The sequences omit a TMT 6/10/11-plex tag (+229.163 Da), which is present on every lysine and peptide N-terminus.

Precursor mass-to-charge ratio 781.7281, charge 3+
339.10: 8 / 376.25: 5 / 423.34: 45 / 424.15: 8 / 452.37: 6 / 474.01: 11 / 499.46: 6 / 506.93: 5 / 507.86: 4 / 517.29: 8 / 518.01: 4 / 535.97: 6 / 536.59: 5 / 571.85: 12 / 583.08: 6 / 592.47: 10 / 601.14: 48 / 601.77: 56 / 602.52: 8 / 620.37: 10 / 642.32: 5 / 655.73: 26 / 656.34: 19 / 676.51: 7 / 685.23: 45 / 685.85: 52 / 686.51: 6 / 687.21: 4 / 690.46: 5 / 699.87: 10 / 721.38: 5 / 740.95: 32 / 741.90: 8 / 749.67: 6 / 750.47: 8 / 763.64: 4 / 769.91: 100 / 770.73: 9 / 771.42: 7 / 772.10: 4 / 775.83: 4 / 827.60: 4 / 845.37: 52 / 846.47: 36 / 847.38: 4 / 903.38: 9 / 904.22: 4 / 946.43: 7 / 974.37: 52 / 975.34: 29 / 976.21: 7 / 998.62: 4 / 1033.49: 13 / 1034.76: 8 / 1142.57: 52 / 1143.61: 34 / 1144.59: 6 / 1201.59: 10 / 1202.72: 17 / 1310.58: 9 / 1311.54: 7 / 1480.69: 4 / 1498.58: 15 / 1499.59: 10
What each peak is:
y1: 376.25
y5: 845.37
y5^2: 423.34
y6: 946.43
y6^2: 474.01
y7: 1033.49
y9: 1201.59
y9^2: 601.77
y11^2: 685.85
b7: 903.38
b8: 974.37
b10: 1142.57
b10^2: 571.85
b12: 1310.58
b12^2: 655.73
b14: 1498.58
y9-H2O^2: 592.47
b5-NH3: 642.32
b13-H2O^2: 690.46
b14-H2O: 1480.69
b14-H2O^2: 740.95
y3 or b11^2: 620.37
prec-H2O^3: 775.83
y5+i: 846.47
b7+i: 904.22
b8+i: 975.34
b10+i: 1143.61
b12+i: 1311.54
b14+i: 1499.59
ID: SLN[+0.9840]GGDEAPAPASTPQEDK
Confidence in the match: high
Modified residues: deamidation on N3; Molecular formula: C93[13C]8H161N23[15N]2O38; Error: -0.8 ppm; Source protein: Differentially expressed in FDCP 6 homolog (DEF6, Q9H4E7); Protein positions: 606-624; Precursor neutral mass: 2342.162 Da

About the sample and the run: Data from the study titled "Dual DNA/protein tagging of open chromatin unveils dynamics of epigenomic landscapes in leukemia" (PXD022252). This sample is of Homo sapiens origin. Sample details: material: nuclear lysate; extract: streptavidin enrichment of biotin-tagged chromatin proteins. Digestion enzyme: trypsin. MS instrument: LTQ Orbitrap | fragmentation: CID. The fragment scans are low resolution (about ±0.5 m/z).